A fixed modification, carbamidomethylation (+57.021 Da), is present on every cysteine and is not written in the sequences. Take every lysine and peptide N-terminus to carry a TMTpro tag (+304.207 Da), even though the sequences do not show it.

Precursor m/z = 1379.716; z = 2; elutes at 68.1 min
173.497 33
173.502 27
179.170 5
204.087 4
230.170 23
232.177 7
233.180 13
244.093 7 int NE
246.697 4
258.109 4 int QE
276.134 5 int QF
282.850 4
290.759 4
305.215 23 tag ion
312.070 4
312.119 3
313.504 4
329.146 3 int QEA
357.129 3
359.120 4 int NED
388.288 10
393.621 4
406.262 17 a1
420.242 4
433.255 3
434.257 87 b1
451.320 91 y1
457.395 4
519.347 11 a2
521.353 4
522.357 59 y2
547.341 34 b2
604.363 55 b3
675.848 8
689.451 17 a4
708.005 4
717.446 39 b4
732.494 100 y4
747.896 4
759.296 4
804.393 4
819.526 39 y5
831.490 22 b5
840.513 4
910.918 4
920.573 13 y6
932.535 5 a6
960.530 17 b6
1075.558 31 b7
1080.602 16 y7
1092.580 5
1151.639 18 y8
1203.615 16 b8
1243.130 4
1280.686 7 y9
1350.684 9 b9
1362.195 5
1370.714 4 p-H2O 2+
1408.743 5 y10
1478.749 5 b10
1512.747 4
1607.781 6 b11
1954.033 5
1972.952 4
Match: EIGINEDQFQEACTSPLAK
Estimated probability: 0.99
Modified residues: only the fixed ones
Elemental formula: C107[13C]14H194N26[15N]4O40S
Matched intensity: 77%
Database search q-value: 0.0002
Residues whose order the peaks leave open: P16-L17

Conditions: Biological source: Rattus norvegicus. Conditions of this sample: material: whole brain. Proteolysis was carried out with trypsin. The peptide ions were fragmented by HCD; the mass spectrometer was Orbitrap Fusion.